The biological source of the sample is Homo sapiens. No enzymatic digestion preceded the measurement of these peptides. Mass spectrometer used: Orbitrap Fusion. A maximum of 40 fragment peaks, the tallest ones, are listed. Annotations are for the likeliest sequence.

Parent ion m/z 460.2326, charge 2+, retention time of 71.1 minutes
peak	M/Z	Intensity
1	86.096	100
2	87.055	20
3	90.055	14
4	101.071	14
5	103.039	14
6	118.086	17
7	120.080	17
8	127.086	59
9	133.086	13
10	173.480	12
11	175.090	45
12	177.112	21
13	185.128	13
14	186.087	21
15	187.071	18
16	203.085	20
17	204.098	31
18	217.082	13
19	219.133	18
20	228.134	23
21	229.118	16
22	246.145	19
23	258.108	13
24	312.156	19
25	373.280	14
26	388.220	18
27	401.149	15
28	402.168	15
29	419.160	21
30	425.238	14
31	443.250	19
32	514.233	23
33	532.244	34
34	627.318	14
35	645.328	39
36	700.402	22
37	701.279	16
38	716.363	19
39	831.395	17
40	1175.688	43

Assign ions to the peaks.
- 90.055: y1+
- 204.098: y2+
- 388.220: y4+
- 203.085: b2+
- 419.160: b4+
- 532.244: b5+
- 645.328: b6+
- 716.363: b7+
- 186.087: y2-H2O+
- 187.071: y2-NH3+
- 258.108: y3-NH3+
- 831.395: y8-NH3+
- 401.149: b4-H2O+
- 514.233: b5-H2O+
- 627.318: b6-H2O+
- 175.090: a2+
- 185.128: internal-LA
- 217.082: internal-DT
- 443.250: internal-DTIL
- 86.096: immonium L/I
- 87.055: immonium N

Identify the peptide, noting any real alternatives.
AMDTILANA (confidence 99%)

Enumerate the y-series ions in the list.
y1, y2 and y4.